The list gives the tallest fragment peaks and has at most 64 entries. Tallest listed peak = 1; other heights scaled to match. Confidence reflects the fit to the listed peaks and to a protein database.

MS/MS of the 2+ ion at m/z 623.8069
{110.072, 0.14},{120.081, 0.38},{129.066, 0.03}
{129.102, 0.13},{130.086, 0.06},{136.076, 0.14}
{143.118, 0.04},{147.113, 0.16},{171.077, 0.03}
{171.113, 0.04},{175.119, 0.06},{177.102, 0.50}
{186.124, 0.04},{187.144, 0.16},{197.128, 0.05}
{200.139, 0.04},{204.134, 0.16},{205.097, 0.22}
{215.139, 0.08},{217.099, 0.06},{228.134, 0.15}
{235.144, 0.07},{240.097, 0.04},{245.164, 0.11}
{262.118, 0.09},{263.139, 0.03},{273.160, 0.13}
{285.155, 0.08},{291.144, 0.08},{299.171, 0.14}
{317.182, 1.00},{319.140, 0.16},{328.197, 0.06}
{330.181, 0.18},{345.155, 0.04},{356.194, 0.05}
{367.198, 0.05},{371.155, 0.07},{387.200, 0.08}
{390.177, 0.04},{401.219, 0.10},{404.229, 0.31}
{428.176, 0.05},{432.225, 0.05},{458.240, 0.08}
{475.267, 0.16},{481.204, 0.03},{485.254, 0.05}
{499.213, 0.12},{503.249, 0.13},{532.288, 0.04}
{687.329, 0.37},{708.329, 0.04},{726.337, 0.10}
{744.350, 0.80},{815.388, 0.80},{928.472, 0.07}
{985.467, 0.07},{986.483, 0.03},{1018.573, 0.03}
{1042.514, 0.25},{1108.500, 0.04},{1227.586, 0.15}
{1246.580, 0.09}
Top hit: GFGGLAGPSGEP(ox)GK (90%)
Mods: oxidation on P12
Calculated monoisotopic mass: 1245.5990 Da
Matched intensity: 70%
Cleavages seen: 10 of 13
Protein match: Collagen, type I, alpha 1b precursor (col1a1b, Q6PEI9)
Protein positions: 958-971
Organism: Danio rerio
Residues the ladder does not order: G1-F2, P8-S9, G10-E11
Fragment annotation:
{110.072, 0.14} <unassigned>,{120.081, 0.38} <imm(F)>,{129.066, 0.03} <int(AG)>
{129.102, 0.13} <y1-H2O>,{130.086, 0.06} <y1-NH3>,{136.076, 0.14} <unassigned>
{143.118, 0.04} <int(GL-CO)>,{147.113, 0.16} <y1>,{171.077, 0.03} <int(P(ox)G)>
{171.113, 0.04} <int(GL)>,{175.119, 0.06} <unassigned>,{177.102, 0.50} <a2>
{186.124, 0.04} <y2-H2O>,{187.144, 0.16} <unassigned>,{197.128, 0.05} <unassigned>
{200.139, 0.04} <unassigned>,{204.134, 0.16} <y2>,{205.097, 0.22} <b2>
{215.139, 0.08} <unassigned>,{217.099, 0.06} <unassigned>,{228.134, 0.15} <int(GGL)>
{235.144, 0.07} <unassigned>,{240.097, 0.04} <unassigned>,{245.164, 0.11} <unassigned>
{262.118, 0.09} <b3>,{263.139, 0.03} <unassigned>,{273.160, 0.13} <unassigned>
{285.155, 0.08} <unassigned>,{291.144, 0.08} <a4>,{299.171, 0.14} <y3-H2O>
{317.182, 1.00} <y3>,{319.140, 0.16} <b4>,{328.197, 0.06} <unassigned>
{330.181, 0.18} <unassigned>,{345.155, 0.04} <unassigned>,{356.194, 0.05} <unassigned>
{367.198, 0.05} <unassigned>,{371.155, 0.07} <int(PSGE)>,{387.200, 0.08} <unassigned>
{390.177, 0.04} <unassigned>,{401.219, 0.10} <unassigned>,{404.229, 0.31} <a5>
{428.176, 0.05} <unassigned>,{432.225, 0.05} <b5>,{458.240, 0.08} <unassigned>
{475.267, 0.16} <unassigned>,{481.204, 0.03} <unassigned>,{485.254, 0.05} <b6-H2O>
{499.213, 0.12} <unassigned>,{503.249, 0.13} <y5>,{532.288, 0.04} <unassigned>
{687.329, 0.37} <y7>,{708.329, 0.04} <unassigned>,{726.337, 0.10} <y8-H2O>
{744.350, 0.80} <y8>,{815.388, 0.80} <y9>,{928.472, 0.07} <y10>
{985.467, 0.07} <unassigned>,{986.483, 0.03} <unassigned>,{1018.573, 0.03} <unassigned>
{1042.514, 0.25} <y12>,{1108.500, 0.04} <unassigned>,{1227.586, 0.15} <unassigned>
{1246.580, 0.09} <unassigned>

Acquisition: Sample source (organism): Danio rerio. Sample conditions: material: larval heads. Enzyme: trypsin. For these measurements the instrument was Q Exactive. The peak lists were processed by MaxQuant, which moves fragments of known charge to their 1+ m/z.